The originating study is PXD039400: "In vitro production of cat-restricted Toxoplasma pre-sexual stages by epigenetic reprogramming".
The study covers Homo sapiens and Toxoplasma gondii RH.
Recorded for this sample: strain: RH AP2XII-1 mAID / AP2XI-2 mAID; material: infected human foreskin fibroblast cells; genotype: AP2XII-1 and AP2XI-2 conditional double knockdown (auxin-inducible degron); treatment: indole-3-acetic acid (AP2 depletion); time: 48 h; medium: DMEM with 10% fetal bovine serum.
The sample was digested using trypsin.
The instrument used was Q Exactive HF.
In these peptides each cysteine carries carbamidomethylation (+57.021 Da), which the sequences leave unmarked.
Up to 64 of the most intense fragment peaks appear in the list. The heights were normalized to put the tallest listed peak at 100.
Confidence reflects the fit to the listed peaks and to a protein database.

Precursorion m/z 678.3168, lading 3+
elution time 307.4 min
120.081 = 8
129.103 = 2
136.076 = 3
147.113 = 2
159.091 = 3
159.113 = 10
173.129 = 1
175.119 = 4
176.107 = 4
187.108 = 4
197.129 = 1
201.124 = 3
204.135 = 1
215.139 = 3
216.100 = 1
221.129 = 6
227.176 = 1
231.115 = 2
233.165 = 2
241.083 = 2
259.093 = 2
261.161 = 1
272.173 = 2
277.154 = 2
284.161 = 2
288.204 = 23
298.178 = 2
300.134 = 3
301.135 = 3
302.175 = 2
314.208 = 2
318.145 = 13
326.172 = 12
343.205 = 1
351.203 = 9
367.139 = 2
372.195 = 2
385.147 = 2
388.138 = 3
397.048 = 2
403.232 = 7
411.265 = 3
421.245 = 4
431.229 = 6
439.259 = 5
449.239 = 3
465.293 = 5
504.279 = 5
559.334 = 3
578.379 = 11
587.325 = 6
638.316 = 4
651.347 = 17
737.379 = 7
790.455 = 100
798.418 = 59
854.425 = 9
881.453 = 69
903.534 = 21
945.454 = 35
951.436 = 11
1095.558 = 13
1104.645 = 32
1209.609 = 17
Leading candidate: SVEEEWNTLM(ox)FFTDLR (high)
Modifications: oxidation on M10
Chemical formula: C91H133N21O30S
Calculated mass: 2031.9248 Da
Mass error: +1.9 ppm
Intensity explained: 41%
Observed mass: 2031.929 Da
Order not shown by the fragments: S1-V2, E3-L9
Matched peaks: 175.12 y1; 288.20 y2; 403.23 y3; 504.28 y4; 651.35 y5; 798.42 y6; 945.45 y7; 187.11 b2; 881.45 y7-CH4SO; 159.11 a2; 388.14 internal EEE; 120.08 Imm-F; 159.09 Imm-W